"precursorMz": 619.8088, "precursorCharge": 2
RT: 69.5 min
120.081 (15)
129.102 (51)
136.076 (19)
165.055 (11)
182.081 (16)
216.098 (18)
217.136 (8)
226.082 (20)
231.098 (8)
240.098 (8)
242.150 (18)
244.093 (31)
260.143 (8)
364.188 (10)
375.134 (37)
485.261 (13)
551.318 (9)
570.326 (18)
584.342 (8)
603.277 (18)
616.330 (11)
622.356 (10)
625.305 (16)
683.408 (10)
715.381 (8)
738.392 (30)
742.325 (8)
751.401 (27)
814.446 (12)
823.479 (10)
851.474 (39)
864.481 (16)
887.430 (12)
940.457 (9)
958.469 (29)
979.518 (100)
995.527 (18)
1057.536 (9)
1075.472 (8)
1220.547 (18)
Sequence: NEMIEAAKAVY (99%)
Modifications: none | Molecular formula: C54H87N13O18S | Theoretical neutral mass: 1237.6013 Da | Share of listed intensity explained: 38% | Bond coverage: 8 of 10 | Precursor neutral mass: 1237.603 Da | Stretches of unproven order: N1-E2, A7-K8
What each peak is:
- y1, 182.081
- y5, 551.318
- y6, 622.356
- y7, 751.401
- y8, 864.481
- y9, 995.527
- b2, 244.093
- b3, 375.134
- b8, 887.430
- b9, 958.469
- b10, 1057.536
- b2-H2O, 226.082
- b9-H2O, 940.457
- a2, 216.098
- immonium Y, 136.076

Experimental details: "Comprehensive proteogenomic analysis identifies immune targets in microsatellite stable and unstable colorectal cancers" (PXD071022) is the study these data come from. Sample organism: Homo sapiens. Undigested sample; no protease applied. Mass spectrometer: Orbitrap Ascend.